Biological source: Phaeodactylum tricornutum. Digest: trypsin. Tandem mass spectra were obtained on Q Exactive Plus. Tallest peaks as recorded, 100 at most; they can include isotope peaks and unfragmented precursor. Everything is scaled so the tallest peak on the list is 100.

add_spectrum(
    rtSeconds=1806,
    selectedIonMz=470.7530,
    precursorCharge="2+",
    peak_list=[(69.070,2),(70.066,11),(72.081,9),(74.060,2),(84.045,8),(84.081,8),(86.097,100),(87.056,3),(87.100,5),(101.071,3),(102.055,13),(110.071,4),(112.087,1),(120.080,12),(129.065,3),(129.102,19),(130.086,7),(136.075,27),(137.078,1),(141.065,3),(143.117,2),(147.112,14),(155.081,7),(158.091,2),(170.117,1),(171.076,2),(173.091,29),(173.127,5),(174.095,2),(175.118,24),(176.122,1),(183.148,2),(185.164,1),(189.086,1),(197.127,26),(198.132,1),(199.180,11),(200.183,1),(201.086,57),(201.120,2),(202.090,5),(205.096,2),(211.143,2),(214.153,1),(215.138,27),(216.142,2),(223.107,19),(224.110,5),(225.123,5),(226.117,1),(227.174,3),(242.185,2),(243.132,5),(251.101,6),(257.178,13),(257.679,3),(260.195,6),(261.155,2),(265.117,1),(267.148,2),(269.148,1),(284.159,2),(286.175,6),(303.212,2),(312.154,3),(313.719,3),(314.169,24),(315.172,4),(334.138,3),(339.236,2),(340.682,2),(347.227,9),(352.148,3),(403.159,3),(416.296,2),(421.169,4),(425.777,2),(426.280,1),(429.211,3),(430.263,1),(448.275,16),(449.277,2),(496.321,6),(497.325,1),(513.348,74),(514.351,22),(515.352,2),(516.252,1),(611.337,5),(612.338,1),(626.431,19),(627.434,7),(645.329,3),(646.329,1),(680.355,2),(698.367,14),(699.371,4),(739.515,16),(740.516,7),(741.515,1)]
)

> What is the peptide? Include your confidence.
  ELSYTSIK | 99%

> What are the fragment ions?
147.112 y1, 260.195 y2, 347.227 y3, 448.275 y4, 611.337 y5, 698.367 y6, 243.132 b2, 129.102 y1-H2O, 130.086 y1-NH3, 242.185 y2-H2O, 430.263 y4-H2O, 680.355 y6-H2O, 340.682 y6-H2O 2+, 225.123 b2-H2O, 312.154 b3-H2O, 102.055 a1, 215.138 a2, 334.138 int(SYT-H2O), 352.148 int(SYT), 74.060 imm(T), 84.045 imm(E-H2O), 84.081 imm(K-NH3), 86.097 imm(L/I), 136.075 imm(Y), 87.100 imm(L/I) 13C, 137.078 imm(Y) 13C, 216.142 a2 13C, 449.277 y4 13C, 612.338 y5 13C, 699.371 y6 13C

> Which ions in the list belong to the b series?
b2.

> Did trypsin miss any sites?
No.

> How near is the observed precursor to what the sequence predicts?
m/z calculated: 470.7529. Resulting error: +0.1 ppm.

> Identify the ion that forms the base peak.
For m/z 86.097, the assignment is imm(L/I): the immonium ion of leucine or isoleucine.